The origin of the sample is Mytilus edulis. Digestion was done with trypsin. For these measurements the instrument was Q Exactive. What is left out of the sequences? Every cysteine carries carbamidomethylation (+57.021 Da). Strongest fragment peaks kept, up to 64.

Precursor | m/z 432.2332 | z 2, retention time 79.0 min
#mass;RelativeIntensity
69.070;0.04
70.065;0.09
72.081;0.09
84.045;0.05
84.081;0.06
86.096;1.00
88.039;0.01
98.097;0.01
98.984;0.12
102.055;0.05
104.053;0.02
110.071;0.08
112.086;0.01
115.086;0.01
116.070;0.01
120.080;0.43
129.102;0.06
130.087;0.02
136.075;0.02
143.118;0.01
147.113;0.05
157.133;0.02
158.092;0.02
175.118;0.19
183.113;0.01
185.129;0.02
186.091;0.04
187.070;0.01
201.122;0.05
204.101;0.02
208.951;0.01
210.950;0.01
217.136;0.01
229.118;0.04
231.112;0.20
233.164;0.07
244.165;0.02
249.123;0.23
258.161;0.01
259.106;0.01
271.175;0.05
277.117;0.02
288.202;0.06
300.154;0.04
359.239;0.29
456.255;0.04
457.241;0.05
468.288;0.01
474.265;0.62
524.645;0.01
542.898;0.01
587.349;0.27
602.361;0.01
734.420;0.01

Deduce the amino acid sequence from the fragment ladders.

Neutral mass 862.452 Da (precursor m/z 432.2332, 2+).

y series | from C-terminus | start H2O + H+ (19.018):
y1 175.118: +156.100 = R
y2 288.202: +113.084 = L/I
y3 359.239: +71.037 = A
y4 474.265: +115.026 = D
y5 587.349: +113.084 = L/I
y6 734.420: +147.071 = F
Last y -> MH+ (whole peptide): 129.04 = E

The peptide in the match is EFIDAIR, at 862.455 Da by calculation. These steps cannot tell L from I.

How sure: 99%
Peaks accounted for: 175.118 -> y1, 288.202 -> y2, 359.239 -> y3, 474.265 -> y4, 587.349 -> y5, 734.420 -> y6, 277.117 -> b2, 158.092 -> y1-NH3, 271.175 -> y2-NH3, 456.255 -> y4-H2O, 457.241 -> y4-NH3, 259.106 -> b2-H2O, 102.055 -> a1, 249.123 -> a2, 157.133 -> int(AI-CO), 185.129 -> int(AI), 187.070 -> int(DA), 201.122 -> int(ID-CO), 229.118 -> int(ID), 300.154 -> int(IDA), 84.045 -> imm(E-H2O), 86.096 -> imm(L/I), 88.039 -> imm(D), 112.086 -> imm(R-NH3), 120.080 -> imm(F)